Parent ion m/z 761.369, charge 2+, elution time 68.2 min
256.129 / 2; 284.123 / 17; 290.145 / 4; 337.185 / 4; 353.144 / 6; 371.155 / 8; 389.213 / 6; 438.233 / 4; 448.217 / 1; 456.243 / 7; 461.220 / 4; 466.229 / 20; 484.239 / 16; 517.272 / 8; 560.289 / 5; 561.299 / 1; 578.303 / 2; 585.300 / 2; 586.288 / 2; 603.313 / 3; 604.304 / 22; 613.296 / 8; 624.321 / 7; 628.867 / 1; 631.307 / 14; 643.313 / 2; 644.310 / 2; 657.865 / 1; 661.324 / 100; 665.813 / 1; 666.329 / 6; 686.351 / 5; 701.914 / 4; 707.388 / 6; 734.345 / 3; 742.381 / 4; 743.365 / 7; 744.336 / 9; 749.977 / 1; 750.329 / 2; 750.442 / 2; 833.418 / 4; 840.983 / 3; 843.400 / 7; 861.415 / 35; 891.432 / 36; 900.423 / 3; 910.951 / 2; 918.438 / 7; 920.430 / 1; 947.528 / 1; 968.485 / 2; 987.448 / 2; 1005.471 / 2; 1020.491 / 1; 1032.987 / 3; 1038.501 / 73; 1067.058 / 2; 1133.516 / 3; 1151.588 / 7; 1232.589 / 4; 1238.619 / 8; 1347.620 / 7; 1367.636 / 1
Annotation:
290.145  y2 +DR
389.213  y3 +V
517.272  y4 +Q
604.304  y5 +S
661.324  y6 +G
891.432  y8 +MV
1038.501  y9 +F
1151.588  y10 +I
1238.619  y11 +S
284.123  b3 +PGE
371.155  b4 +S
484.239  b5 +I
631.307  b6 +F
861.415  b8 +MV
918.438  b9 +G
1005.471  b10 +S
1133.516  b11 +Q
1232.589  b12 +V
1347.620  b13 +D
586.288  y5-H2O
643.313  y6-H2O
742.381  y7-H2O
743.365  y7-NH3
1020.491  y9-H2O
353.144  b4-H2O
466.229  b5-H2O
613.296  b6-H2O
744.336  b7-H2O
843.400  b8-H2O
900.423  b9-H2O
256.129  a3
456.243  a5
603.313  a6
833.418  a8
Putative peptide: PGESIFMVGSQVDR [very strong]
Modified residues: none
Molecular formula: C65H104N18O22S
Share of listed intensity explained: 85%
Cleavages seen: 10 of 13
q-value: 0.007
Observed mass: 1520.723 Da
Stretches of unproven order: P1-E3, M7-V8

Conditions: Digestion: trypsin. Spectra from LTQ Orbitrap Velos, fragmentation method CID.